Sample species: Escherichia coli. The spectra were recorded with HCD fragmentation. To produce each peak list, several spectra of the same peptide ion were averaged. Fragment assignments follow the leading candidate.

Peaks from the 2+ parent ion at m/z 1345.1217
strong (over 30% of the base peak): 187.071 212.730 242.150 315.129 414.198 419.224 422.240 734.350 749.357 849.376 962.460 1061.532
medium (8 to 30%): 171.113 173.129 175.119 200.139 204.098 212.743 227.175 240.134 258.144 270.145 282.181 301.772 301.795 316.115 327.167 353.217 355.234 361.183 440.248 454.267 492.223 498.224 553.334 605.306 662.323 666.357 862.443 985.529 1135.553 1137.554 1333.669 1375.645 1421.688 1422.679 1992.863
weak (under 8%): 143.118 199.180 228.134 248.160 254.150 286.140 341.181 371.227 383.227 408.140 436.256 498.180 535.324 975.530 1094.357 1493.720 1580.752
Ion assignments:
143.12 a2
171.11 b2
240.13 b3-H2O
248.16 y2
258.14 b3
286.14 internal PTS
353.22 b4-H2O
371.23 b4
419.22 y4
440.25 b5-H2O
553.33 b6-H2O
605.31 y5
662.32 y6
749.36 y7
862.44 y8
975.53 y9
1135.55 y10
1421.69 y13
1422.68 y13 isotope
Best candidate: VASISLPTSCAS[Phospho]AGTQC[Carbamidomethyl]LISGWGNTK
Assignment confidence: 0.55
Also possible: VASIS[Phospho]LPTSCASAGTQC[Carbamidomethyl]LISGWGNTK, 0.15; VASISLPT[Phospho]SCASAGTQC[Carbamidomethyl]LISGWGNTK, 0.10; VASISLPTS[Phospho]CASAGTQC[Carbamidomethyl]LISGWGNTK, 0.10
The peaks do not settle the modification site.